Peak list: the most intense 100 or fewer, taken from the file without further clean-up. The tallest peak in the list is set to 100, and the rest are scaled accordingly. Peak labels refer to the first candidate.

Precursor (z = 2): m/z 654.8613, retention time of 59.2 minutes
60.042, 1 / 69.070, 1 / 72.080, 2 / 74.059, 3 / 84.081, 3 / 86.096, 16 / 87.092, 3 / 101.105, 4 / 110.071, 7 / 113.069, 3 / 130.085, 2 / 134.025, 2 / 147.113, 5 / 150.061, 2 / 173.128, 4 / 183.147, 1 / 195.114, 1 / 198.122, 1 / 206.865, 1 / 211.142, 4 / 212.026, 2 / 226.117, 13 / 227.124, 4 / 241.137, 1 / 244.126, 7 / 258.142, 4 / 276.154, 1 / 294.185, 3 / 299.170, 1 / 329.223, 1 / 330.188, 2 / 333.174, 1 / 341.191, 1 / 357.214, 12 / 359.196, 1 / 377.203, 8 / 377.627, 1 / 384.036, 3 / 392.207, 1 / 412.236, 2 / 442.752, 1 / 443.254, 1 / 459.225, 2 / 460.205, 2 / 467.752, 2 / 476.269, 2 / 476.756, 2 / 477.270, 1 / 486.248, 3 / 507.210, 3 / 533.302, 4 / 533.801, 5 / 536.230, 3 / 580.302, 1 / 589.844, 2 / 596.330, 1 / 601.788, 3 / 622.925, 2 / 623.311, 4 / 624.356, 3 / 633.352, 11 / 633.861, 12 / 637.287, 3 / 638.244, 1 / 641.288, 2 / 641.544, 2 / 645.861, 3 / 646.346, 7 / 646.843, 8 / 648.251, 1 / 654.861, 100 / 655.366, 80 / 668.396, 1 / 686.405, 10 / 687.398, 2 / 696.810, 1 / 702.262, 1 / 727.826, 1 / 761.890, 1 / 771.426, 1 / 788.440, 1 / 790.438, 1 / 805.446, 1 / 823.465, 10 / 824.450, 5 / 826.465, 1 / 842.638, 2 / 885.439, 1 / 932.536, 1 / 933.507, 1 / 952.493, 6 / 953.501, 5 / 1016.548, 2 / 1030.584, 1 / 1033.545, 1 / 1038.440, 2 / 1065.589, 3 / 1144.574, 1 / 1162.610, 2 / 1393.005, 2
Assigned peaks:
- 147.113: y1
- 276.154: y2
- 377.203: y3
- 476.269: y4
- 686.405: y6
- 823.465: y7
- 412.236: y7^2
- 952.493: y8
- 476.756: y8^2
- 1065.589: y9
- 533.302: y9^2
- 589.844: y10^2
- 244.126: b2
- 357.214: b3
- 486.248: b4
- 623.311: b5
- 932.536: b8
- 1033.545: b9
- 1162.610: b10
- 130.085: y1-NH3
- 258.142: y2-H2O
- 359.196: y3-H2O
- 668.396: y6-H2O
- 805.446: y7-H2O
- 467.752: y8-H2O^2
- 226.117: b2-H2O
- 1144.574: b10-H2O
- 329.223: a3
- 645.861: precursor-H2O^2
- 646.346: precursor-NH3^2
- 654.861: precursor^2
- 183.147: int(PL-CO)
- 211.142: int(PL)
- 72.080: Imm-V
- 74.059: Imm-T
- 84.081: Imm-K-NH3
- 86.096: Imm-L/I
- 110.071: Imm-H
- 477.270: y4+i
- 533.801: y9^2+i
- 646.843: precursor-NH3^2+i
- 655.366: precursor^2+i
- 953.501: y8+i
Sequences that fit:
* [Carbamyl]-SIIEHPLVTEK [0.90]
Calculated monoisotopic mass: 1307.7085 Da
Explained intensity: 74%
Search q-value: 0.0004
Protein's organism: Haloferax mediterranei
Measured neutral mass: 1307.708 Da
Order not shown by the fragments: P6-L7

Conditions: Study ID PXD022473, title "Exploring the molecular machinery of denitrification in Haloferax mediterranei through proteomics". This one is from Haloferax mediterranei ATCC 33500. Conditions of this sample: strain: R-4 (ATCC 33500); material: membrane fraction (detergent micelles); genotype: wild type; treatment: anaerobic with 50 mM nitrate (denitrifying); time: 6 days anaerobic incubation; medium: 20% salt water with 0.5% yeast extract; extract: Triton X-100 solubilised membrane proteins; method: reversed-phase peptide LC, positive ESI QTOF, Auto MS/MS. enzyme=trypsin. The technique used to fragment the peptides was CID.